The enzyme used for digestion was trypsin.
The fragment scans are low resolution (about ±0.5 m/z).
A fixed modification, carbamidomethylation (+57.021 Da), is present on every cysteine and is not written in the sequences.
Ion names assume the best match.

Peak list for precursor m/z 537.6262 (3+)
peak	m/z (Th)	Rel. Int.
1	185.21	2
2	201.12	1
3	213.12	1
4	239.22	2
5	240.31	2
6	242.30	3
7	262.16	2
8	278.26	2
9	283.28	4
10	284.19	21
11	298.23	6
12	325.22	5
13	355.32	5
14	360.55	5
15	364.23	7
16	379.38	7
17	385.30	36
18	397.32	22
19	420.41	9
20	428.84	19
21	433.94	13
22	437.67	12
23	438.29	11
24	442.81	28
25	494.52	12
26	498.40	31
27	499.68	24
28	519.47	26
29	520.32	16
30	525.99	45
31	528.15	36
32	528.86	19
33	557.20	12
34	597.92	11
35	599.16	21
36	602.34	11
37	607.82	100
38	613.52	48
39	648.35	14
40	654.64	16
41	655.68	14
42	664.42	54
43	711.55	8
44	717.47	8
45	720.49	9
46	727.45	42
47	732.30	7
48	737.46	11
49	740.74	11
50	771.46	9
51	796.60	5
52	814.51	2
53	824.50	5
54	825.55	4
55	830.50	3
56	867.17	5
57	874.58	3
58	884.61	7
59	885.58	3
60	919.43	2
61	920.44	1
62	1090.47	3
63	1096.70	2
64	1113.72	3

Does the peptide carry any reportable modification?
Yes, the peptide carries a heavy SILAC label on K2 and a heavy SILAC label on R13.

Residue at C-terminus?
Arginine, R.

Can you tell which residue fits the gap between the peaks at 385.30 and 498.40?
Delta = 113.10; match: leucine or isoleucine (L/I) (residue mass 113.08).

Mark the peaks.
m/z 185.21: y1
m/z 284.19: b2
m/z 298.23: y2
m/z 355.32: y6-H2O(2+)
m/z 364.23: y6(2+)
m/z 379.38: b3-H2O
m/z 385.30: y3
m/z 397.32: b3
m/z 428.84: y7-H2O(2+)
m/z 433.94: b7-H2O(2+)
m/z 437.67: y7(2+)
m/z 442.81: b7(2+)
m/z 494.52: b4 or y8(2+)
m/z 498.40: y4
m/z 499.68: b8(2+)
m/z 557.20: b9(2+)
m/z 607.82: y10(2+)
m/z 613.52: y5
m/z 648.35: b11-H2O(2+)
m/z 664.42: y11(2+)
m/z 727.45: y6
m/z 732.30: y12(2+)
m/z 737.46: b6
m/z 874.58: y7
m/z 884.61: b7
m/z 885.58: b7 M+1
m/z 1113.72: b9

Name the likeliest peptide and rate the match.
FK[+8.0142]IPENFNDLSLR[+10.0083]
Match probability: 0.99

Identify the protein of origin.
RNA pseudouridylate synthase (NWMN_1742, A0A0H3K905), residues 3 to 15.

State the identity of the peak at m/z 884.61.
That peak, m/z 884.61, is b7: the first 7 residues (FKIPENF), charge 1+.

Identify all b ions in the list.
b2, b3, b6, b7, b8 and b9.